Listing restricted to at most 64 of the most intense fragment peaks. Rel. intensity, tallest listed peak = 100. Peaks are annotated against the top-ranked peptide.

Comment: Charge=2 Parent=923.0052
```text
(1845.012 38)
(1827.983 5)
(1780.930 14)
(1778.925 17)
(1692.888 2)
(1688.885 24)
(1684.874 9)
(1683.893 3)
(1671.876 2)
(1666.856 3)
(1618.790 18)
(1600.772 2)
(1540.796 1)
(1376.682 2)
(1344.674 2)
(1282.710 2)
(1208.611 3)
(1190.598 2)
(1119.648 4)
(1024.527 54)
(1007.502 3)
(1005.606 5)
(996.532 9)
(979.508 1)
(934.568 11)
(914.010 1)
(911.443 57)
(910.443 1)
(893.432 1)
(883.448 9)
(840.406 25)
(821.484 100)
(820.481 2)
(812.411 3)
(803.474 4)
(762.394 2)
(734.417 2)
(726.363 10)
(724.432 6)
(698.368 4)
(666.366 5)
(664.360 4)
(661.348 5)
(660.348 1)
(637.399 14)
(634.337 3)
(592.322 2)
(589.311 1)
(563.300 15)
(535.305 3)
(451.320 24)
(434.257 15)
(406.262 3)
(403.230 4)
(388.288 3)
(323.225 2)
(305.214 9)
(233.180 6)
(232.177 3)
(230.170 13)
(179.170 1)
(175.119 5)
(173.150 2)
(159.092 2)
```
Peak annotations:
159.092,W immonium
305.214,tag ion
406.262,a1
434.257,b1
451.320,y1
535.305,a2
563.300,b2
637.399,y2
698.368,a3
724.432,y3
726.363,b3
803.474,y4-H2O
812.411,a4
821.484,y4
840.406,b4
883.448,a5
893.432,b5-H2O
911.443,b5
934.568,y5
996.532,a6
1005.606,y6
1007.502,b6-NH3
1024.527,b6
1119.648,y7
1190.598,b8-H2O
1208.611,b8
1282.710,y8
1376.682,b9-H2O
1845.012,prec
Peptide call: [TMTpro]-EEYNALPSWK[TMTpro] (secure, 99%)
Modifications: a TMTpro tag on the N-terminus and a TMTpro tag on K10; Calculated monoisotopic mass: 1843.9965 Da; Mass error: -0.4 ppm; Bond coverage: 9 of 9; Organism: Python bivittatus; Neutral mass: 1843.996 Da; Order taken from the database: none

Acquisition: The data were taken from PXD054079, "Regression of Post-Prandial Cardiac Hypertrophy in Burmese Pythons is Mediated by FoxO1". Sampled organism(s): Python bivittatus. Experimental condition: material: heart ventricle tissue; mixed: pooled feeding timepoints (TMT multiplex). Proteolysis was carried out with trypsin. Spectra from Q Exactive HF-X. Fragment peaks have been charge-reduced to 1+ wherever their charge could be determined.